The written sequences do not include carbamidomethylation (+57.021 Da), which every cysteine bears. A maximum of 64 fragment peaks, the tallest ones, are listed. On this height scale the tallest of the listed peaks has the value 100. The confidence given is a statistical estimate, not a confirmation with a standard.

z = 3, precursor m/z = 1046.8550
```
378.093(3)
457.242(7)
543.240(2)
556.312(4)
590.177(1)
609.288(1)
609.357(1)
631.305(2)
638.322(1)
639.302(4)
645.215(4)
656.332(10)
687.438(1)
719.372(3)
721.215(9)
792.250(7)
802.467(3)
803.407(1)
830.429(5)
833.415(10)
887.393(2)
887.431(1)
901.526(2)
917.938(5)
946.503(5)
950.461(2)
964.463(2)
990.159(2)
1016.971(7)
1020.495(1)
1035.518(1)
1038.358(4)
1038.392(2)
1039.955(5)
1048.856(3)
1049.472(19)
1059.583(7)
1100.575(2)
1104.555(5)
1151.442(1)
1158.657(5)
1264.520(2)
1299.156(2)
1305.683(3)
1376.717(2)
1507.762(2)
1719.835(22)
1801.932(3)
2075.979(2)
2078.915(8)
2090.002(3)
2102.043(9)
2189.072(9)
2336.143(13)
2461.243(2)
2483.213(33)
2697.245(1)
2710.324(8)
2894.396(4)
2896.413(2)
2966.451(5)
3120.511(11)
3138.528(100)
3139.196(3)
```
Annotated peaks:
ion	m/z
b7-H2O	638.322
b7-NH3	639.302
b7	656.332
b8	803.407
y18++	917.938
b9	950.461
y21	2102.043
y22	2189.072
y23	2336.143
y24	2483.213
y26	2710.324
y29	2966.451
precursor	3138.528
ID: TAAGQNIFFSPLGISTALSM(ox)LSTGASGETHR
Assignment confidence: 0.60

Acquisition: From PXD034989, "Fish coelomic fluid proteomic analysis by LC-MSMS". Proteins were cut into peptides with trypsin. The mass spectrometer used for acquisition was timsTOF Pro.